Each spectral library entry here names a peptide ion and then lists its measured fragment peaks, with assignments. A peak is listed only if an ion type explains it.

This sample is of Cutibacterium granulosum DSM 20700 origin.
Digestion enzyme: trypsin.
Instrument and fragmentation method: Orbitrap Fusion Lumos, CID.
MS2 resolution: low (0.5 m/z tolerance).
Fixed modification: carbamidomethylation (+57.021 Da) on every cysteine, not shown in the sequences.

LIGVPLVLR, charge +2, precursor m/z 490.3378
<pre>
199.20 / 188 (a2+),
227.18 / 199 (b2+),
270.20 / 22 (y2-H2O+),
284.21 / 56 (b3+),
355.25 / 275 (a4+),
383.30 / 623 (b4+),
384.27 / 116 (b4+ isotope),
481.26 / 33 (precursor-H2O++),
597.43 / 1000 (y5+),
598.44 / 488 (y5+ isotope),
696.37 / 30 (y6+),
697.37 / 15 (y6+ isotope),
753.51 / 581 (y7+),
754.57 / 234 (y7+ isotope)
</pre>
P(correct): 0.99

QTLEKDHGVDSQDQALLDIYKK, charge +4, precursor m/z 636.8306
<pre>
438.33 / 190 (y3+),
551.37 / 193 (y4+),
589.48 / 150 (b16+++),
610.99 / 425 (y16+++),
666.41 / 743 (y5+),
667.44 / 335 (y5+ isotope),
691.89 / 191 (y18+++),
711.56 / 211 (y12++),
768.76 / 187 (y13++),
779.53 / 1000 (y6+),
780.52 / 413 (y6+ isotope),
847.24 / 488 (y15++),
874.69 / 315 (b16-H2O++ or y7-H2O+),
892.62 / 526 (y7+),
893.58 / 286 (y7+ isotope),
963.68 / 262 (y8+)
</pre>
P(correct): 0.99

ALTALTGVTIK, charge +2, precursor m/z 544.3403
<pre>
339.20 / 41 (b4-H2O+),
361.40 / 84 (y3+),
452.43 / 97 (y9++ or b5-H2O+),
470.40 / 75 (b5+),
517.39 / 141 (y5+),
518.44 / 39 (y5+ isotope),
535.51 / 1000 (precursor-H2O++),
553.38 / 38 (b6-H2O+),
571.37 / 85 (b6+),
618.45 / 151 (y6+),
619.44 / 42 (y6+ isotope),
727.49 / 49 (b8+),
731.55 / 77 (y7+),
802.54 / 48 (y8+),
903.62 / 112 (y9+),
904.62 / 58 (y9+ isotope)
</pre>
P(correct): 0.99

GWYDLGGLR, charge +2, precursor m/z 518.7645
<pre>
175.07 / 40 (y1+),
216.12 / 192 (a2+),
244.05 / 592 (b2+),
288.17 / 25 (y2+),
345.26 / 145 (y3+),
402.27 / 570 (y4+),
403.27 / 95 (y4+ isotope),
407.17 / 165 (b3+),
408.16 / 34 (b3+ isotope),
509.91 / 91 (precursor-H2O++),
515.37 / 98 (y5+),
607.33 / 44 (a5+),
617.34 / 26 (b5-H2O+),
630.41 / 408 (y6+),
631.37 / 102 (y6+ isotope),
635.29 / 358 (b5+),
636.32 / 120 (b5+ isotope),
692.35 / 101 (b6+),
693.45 / 28 (b6+ isotope),
793.46 / 1000 (y7+),
794.45 / 396 (y7+ isotope),
862.45 / 66 (b8+),
863.45 / 31 (b8+ isotope)
</pre>
P(correct): 0.99